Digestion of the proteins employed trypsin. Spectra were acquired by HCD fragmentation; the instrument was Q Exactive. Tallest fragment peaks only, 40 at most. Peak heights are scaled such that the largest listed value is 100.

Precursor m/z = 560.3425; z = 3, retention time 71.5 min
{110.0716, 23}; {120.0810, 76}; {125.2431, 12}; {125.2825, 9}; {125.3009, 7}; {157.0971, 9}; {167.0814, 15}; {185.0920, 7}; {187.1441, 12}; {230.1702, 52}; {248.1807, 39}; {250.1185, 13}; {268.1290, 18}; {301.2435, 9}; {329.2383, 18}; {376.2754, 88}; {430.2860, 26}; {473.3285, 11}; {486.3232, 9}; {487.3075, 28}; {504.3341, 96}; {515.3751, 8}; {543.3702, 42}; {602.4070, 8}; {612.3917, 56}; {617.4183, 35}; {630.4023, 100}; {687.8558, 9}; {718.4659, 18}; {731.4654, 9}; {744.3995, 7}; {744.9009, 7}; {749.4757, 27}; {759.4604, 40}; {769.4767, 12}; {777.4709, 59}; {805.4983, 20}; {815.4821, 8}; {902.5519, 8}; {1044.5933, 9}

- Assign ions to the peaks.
  376.2754: y1+
504.3341: y2+
617.4183: y3+
718.4659: y4+
805.4983: y5+
902.5519: y6+
329.2383: b1+
430.2860: b2+
543.3702: b3+
630.4023: b4+
777.4709: b5+
486.3232: y2-H2O+
487.3075: y2-NH3+
612.3917: b4-H2O+
759.4604: b5-H2O+
1044.5933: b8-H2O+
301.2435: a1+
515.3751: a3+
602.4070: a4+
749.4757: a5+
157.0971: internal PS-CO
167.0814: internal PS-H2O
185.0920: internal PS
120.0810: F immonium
230.1702: tag ion

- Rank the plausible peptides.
  [TMT6plex]-VTLSFPSTLQK[TMT6plex]
Certainty: firm

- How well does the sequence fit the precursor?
  The expected m/z is 560.3430, making the error -0.9 ppm.

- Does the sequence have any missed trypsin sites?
  There are none.

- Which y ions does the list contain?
  y1, y2, y3, y4, y5 and y6.

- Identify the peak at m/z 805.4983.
  m/z: 805.4983 | Ion: y5+ | Description: the last 5 residues (STLQK), charge 1+